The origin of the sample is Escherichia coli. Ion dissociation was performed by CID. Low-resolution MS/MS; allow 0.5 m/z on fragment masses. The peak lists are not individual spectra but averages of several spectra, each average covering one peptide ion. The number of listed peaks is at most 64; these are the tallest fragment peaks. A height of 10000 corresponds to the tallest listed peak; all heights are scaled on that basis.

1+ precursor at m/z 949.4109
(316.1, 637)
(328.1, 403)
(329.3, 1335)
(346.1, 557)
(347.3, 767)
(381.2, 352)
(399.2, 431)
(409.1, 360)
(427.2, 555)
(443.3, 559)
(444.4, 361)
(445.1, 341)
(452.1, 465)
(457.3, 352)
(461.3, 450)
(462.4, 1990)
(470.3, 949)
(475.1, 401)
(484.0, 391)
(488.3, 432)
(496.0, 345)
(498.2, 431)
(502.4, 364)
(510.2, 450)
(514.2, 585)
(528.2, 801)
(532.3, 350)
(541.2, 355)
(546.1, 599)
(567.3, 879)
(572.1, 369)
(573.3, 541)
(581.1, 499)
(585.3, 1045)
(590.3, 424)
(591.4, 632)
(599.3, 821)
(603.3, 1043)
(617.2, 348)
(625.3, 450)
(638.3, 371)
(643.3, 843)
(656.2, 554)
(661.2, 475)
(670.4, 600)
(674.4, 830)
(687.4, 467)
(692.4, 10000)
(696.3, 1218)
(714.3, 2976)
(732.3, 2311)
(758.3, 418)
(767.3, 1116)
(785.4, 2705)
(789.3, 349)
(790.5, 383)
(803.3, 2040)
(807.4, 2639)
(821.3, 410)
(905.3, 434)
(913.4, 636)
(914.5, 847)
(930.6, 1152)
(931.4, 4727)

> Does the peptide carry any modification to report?
None to report.

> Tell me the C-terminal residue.
That is lysine (K).

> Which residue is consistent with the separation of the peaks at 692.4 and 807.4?
A residue mass of 115.0, that of aspartate (D), matches the observed gap of 115.0.

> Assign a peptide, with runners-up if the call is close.
AADTEDEAK
Conf.: 0.99

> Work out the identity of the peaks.
462.4 → y4
692.4 → y6
807.4 → y7
603.3 → b6
732.3 → b7
803.3 → b8
329.3 → y3-18
674.4 → y6-18
470.3 → b5-18
585.3 → b6-18
714.3 → b7-18
785.4 → b8-18
931.4 → precursor-18